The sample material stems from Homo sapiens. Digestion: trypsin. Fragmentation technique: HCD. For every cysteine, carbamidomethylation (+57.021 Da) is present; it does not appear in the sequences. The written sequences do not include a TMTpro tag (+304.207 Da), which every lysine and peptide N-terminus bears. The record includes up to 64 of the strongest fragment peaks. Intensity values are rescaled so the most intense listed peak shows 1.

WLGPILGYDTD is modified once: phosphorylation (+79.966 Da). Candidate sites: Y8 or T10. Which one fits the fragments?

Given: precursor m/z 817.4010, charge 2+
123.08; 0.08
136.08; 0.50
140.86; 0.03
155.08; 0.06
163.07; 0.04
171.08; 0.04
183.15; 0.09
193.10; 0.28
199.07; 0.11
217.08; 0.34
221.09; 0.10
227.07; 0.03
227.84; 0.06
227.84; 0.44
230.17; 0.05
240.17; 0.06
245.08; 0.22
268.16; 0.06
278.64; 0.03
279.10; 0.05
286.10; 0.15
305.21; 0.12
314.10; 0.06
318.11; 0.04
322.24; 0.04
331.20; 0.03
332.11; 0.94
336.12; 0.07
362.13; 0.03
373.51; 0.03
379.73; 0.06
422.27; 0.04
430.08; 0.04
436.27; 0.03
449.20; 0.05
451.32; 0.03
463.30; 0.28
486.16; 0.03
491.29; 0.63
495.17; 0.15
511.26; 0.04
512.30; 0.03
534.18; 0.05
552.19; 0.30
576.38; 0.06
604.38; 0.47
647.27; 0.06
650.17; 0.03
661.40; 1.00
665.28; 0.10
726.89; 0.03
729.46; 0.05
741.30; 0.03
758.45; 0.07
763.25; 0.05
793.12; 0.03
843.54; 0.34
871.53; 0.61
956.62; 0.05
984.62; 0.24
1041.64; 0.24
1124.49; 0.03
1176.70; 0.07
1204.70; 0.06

WLGPILGYDT[Phospho]D, with T10 as the site. Ion(s) y3 at 430.08 and b8 at 1204.70: match for T10, no match for Y8.

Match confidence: 0.90
Fragment annotation: 136.08 = imm(Y); 155.08 = internal GP; 193.10 = internal GY-CO; 217.08 = y2-H3PO4; 221.09 = internal GY; 268.16 = internal LGP; 279.10 = internal YD; 305.21 = tag ion; 332.11 = y3-H3PO4; 336.12 = internal GYD; 430.08 = y3; 449.20 = internal LGYD; 463.30 = a1; 491.29 = b1; 495.17 = y4-H3PO4; 552.19 = y5-H3PO4; 576.38 = a2; 604.38 = b2; 650.17 = y5; 661.40 = b3; 665.28 = y6-H3PO4; 758.45 = b4; 763.25 = y6; 843.54 = a5; 871.53 = b5; 956.62 = a6; 984.62 = b6; 1041.64 = b7; 1176.70 = a8; 1204.70 = b8